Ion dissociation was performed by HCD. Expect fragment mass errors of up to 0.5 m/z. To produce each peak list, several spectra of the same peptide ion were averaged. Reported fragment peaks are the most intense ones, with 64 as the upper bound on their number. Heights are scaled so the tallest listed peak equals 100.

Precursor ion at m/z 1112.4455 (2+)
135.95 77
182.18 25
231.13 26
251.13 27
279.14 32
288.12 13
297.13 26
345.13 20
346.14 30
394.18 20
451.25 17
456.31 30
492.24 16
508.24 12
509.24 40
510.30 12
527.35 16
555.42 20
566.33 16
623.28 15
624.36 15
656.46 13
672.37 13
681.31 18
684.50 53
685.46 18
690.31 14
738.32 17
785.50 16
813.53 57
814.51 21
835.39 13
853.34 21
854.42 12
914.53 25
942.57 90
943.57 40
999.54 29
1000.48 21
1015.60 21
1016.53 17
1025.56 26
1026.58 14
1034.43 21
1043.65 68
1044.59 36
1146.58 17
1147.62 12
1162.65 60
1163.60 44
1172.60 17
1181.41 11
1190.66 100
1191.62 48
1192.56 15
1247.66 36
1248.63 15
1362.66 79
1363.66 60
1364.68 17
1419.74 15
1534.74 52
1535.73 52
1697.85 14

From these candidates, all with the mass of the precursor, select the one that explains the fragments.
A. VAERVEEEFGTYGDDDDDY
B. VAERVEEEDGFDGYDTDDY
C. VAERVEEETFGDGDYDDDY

C (VAERVEEETFGDGDYDDDY).

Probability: 0.99
Fragment assignments: 1190.66 b10; 942.57 b8; 1362.66 b12; 135.95 Imm-Y; 1043.65 b9; 1363.66 b12 isotope; 813.53 b7; 684.50 b6; 1535.73 b14 isotope; 1534.74 b14; 1191.62 b10 isotope; 509.24 y4-H2O; 943.57 b8 isotope; 1044.59 b9 isotope; 1247.66 b11; 279.14 y2-H2O; 456.31 b4; 297.13 y2; 1025.56 b9-H2O; 914.53 a8; 182.18 y1; 1015.60 a9; 814.51 b7 isotope; 1034.43 y9; 555.42 b5; 394.18 y3-H2O; 685.46 b6 isotope; 1172.60 b10-H2O; 785.50 a7; 527.35 y4 or a5; 1419.74 b13; 1248.63 b11 isotope; 1697.85 b15; 690.31 y5; 656.46 a6; 672.37 y5-H2O; 510.30 y4-H2O isotope; 1181.41 y10